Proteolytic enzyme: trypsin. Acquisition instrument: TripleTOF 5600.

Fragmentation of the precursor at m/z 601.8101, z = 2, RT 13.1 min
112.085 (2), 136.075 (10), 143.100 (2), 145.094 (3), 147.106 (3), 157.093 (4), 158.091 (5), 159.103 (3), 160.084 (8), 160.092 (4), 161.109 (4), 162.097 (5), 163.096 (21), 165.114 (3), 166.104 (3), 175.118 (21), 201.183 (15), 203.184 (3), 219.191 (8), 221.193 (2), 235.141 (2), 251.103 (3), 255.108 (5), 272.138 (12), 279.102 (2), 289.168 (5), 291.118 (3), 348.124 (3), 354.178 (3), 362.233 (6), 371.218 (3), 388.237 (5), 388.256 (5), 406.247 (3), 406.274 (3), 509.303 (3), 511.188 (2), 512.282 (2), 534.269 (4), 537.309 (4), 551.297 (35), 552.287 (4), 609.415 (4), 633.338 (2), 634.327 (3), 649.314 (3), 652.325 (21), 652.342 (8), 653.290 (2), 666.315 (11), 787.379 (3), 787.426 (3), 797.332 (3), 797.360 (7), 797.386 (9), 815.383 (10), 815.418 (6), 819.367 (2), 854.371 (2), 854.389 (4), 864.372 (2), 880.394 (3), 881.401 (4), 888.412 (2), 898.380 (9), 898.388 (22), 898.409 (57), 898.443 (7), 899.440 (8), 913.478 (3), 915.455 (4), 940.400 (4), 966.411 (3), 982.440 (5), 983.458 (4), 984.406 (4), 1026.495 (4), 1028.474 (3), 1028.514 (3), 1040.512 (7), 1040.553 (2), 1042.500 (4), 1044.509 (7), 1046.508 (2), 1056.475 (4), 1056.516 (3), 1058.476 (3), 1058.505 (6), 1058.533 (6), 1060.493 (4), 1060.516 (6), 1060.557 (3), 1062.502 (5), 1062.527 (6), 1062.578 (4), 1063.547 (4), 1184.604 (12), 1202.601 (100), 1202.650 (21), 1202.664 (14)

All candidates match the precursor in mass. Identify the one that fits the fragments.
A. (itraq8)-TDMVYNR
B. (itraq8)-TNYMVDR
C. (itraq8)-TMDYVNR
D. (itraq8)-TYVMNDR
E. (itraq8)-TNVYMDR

Best fit: C
b and y ions matched to peaks: 5 for A, 4 for B, 9 for C, 4 for D and 4 for E.

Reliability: 0.98
Labelled peaks: imm. Y = 136.075 | y1-NH3 = 158.091 | y1 = 175.118 | y2-NH3 = 272.138 | y3 = 388.237 | a2 = 509.303 | y4-NH3 = 534.269 | b2 = 537.309 | y4 = 551.297 | b3-H2O = 634.327 | b3 = 652.325 | y5 = 666.315 | y6 = 797.360 | b4-H2O = 797.386 | b4 = 815.383 | b6 = 1028.514